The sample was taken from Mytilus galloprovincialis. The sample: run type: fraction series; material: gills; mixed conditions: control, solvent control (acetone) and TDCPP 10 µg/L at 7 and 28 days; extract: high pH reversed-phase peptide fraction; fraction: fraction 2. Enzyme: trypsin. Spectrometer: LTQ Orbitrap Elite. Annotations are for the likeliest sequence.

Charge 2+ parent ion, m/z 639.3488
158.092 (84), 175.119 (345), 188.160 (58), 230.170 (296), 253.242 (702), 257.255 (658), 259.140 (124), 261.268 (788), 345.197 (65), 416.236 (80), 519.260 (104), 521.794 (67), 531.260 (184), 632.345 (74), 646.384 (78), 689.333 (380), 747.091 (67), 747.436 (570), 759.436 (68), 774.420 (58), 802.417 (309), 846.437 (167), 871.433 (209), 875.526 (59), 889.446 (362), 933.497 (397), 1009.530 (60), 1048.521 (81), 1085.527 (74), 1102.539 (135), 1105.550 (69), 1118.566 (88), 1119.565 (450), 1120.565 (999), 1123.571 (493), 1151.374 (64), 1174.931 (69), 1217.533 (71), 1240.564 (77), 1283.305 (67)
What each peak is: 747.436 = y7, 933.497 = y9, 689.333 = b5, 889.446 = b7, 175.119 = y1, 802.417 = b6, 230.170 = intact tag, 871.433 = b7-18, 531.260 = b3, 259.140 = y2-17, 158.092 = y1-17, 416.236 = b2, 646.384 = y6, 345.197 = b1, 774.420 = a6
Leading candidate: (tmt)-DADTGLSITR, 0.99
Formula: C50[13C]4H93N14[15N]O20
Error: +0.4 ppm
Matched intensity: 39%
Bond coverage: 8 of 9
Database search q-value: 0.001
From protein: Laminin, alpha 3/5 (MGAL_10B077704, A0A8B6G9Q8)
Location: 1725-1734
Species: Mytilus galloprovincialis
Observed mass: 1276.683 Da
Order taken from the database: I8-T9